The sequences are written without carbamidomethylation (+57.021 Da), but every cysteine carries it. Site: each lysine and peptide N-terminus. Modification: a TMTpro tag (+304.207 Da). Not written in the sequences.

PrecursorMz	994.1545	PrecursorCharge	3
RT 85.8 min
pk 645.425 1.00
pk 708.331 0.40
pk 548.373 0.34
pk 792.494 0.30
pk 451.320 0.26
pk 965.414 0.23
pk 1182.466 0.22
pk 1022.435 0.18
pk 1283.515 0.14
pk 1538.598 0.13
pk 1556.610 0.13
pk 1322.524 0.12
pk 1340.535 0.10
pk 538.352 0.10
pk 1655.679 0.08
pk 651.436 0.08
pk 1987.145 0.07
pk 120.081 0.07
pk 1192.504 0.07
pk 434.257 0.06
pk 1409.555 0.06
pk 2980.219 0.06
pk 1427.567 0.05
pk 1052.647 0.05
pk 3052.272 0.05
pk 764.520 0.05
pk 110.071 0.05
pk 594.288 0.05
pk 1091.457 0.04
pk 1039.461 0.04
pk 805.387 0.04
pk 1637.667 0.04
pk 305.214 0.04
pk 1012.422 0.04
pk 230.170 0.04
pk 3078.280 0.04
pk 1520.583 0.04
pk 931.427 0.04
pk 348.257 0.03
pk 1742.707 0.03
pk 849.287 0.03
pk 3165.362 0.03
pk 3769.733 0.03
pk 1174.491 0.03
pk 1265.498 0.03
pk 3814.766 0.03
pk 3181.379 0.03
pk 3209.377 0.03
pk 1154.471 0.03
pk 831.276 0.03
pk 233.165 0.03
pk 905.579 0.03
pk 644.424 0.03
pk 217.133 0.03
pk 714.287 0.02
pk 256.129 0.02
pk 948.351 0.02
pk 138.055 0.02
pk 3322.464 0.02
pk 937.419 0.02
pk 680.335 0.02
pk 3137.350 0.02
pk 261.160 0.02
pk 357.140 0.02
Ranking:
#1 ECNPCGCTGSEVSSVFIFPPK: 0.99
Elemental formula: C117[13C]14H204N28[15N]4O40S3
Monoisotopic mass: 2979.4426 Da
Precursor mass error: -0.3 ppm
Peak annotations:
| m/z | ion |
|---|---|
| 645.43 | y(3) |
| 708.33 | b(3) |
| 548.37 | y(2) |
| 792.49 | y(4) |
| 451.32 | y(1) |
| 965.41 | b(5) |
| 1182.47 | b(7) |
| 1022.44 | b(6) |
| 1283.52 | b(8) |
| 1538.60 | b(11)-18 |
| 1556.61 | b(11) |
| 1322.52 | b(9)-18 |
| 1340.54 | b(9) |
| 1655.68 | b(12) |
| 120.08 | immonium F |
| 434.26 | b(1) |
| 1409.56 | b(10)-18 |
| 1427.57 | b(10) |
| 1052.65 | y(6) |
| 594.29 | b(2) |
| 805.39 | b(4) |
| 1637.67 | b(12)-18 |
| 305.21 | intact tag |
| 1742.71 | b(13) |
| 1265.50 | b(8)-18 |
| 1154.47 | a(7) |
| 233.17 | int FI-28 |
| 905.58 | y(5) |
| 937.42 | a(5) |
| 680.34 | a(3) |
| 261.16 | int FI |

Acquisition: Organism(s): Rattus norvegicus. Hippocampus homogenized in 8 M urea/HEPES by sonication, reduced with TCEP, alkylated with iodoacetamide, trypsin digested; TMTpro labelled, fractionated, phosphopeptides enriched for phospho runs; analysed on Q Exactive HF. The proteins had been digested by trypsin. MS instrument: Q Exactive HF.